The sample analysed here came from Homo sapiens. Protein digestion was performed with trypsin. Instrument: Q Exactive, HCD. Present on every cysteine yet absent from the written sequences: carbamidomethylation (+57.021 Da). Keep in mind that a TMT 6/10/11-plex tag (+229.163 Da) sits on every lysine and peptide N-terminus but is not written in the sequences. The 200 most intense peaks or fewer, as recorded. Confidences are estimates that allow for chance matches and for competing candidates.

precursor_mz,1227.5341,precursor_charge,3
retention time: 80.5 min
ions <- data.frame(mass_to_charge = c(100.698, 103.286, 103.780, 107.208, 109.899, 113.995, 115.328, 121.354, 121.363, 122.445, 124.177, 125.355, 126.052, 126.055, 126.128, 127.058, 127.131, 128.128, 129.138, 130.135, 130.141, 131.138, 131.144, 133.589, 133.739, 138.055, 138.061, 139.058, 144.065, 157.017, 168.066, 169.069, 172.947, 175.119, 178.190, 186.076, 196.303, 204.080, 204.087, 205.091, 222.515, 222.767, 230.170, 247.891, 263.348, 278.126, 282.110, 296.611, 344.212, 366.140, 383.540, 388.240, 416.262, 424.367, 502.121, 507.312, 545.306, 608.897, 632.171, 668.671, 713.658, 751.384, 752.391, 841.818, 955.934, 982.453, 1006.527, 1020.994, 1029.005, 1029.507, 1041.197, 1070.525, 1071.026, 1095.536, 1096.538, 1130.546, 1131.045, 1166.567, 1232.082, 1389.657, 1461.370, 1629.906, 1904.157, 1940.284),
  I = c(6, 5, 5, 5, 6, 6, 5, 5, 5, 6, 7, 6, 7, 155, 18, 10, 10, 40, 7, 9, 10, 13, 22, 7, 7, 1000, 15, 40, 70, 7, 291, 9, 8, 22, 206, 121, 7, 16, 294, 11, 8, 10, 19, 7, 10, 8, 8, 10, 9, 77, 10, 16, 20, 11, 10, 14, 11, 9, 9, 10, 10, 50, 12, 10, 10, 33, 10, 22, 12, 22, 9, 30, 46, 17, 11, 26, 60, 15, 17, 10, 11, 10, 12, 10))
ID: GTFTDCALAN[Glycan:HexNAc4Hex5]MTEQIR with an M+1 precursor
Posterior probability: 0.90
Modifications: an N-glycan of composition HexNAc4Hex5 on N10; Molecular formula: C145[13C]4H244N27[15N]O74S2; Explained intensity: 74%; Backbone bonds with an ion: 8 of 15; Species: Homo sapiens; Precursor neutral mass: 3679.580 Da (M+1 peak)
Interpreted peaks:
mz,ion
126.128,reporter
127.131,reporter
128.128,reporter
129.138,reporter
130.135,reporter
130.141,reporter
131.138,reporter
131.144,reporter
138.055,HexNAc fragment
139.058,HexNAc fragment isotope
144.065,HexNAc fragment
168.066,HexNAc-2H2O
169.069,HexNAc-2H2O isotope
175.119,y1
186.076,HexNAc-H2O
204.087,HexNAc
205.091,HexNAc isotope
230.170,cleaved tag
366.140,HexHexNAc
388.240,b2
416.262,y3
507.312,a3
545.306,y4
751.384,b5
752.391,b5 isotope
982.453,b7
1029.005,Y0^2
1029.507,Y0^2 isotope
1095.536,b8
1096.538,b8 isotope
1130.546,Y1^2
1131.045,Y1^2 isotope
1166.567,b9
1232.082,Y2^2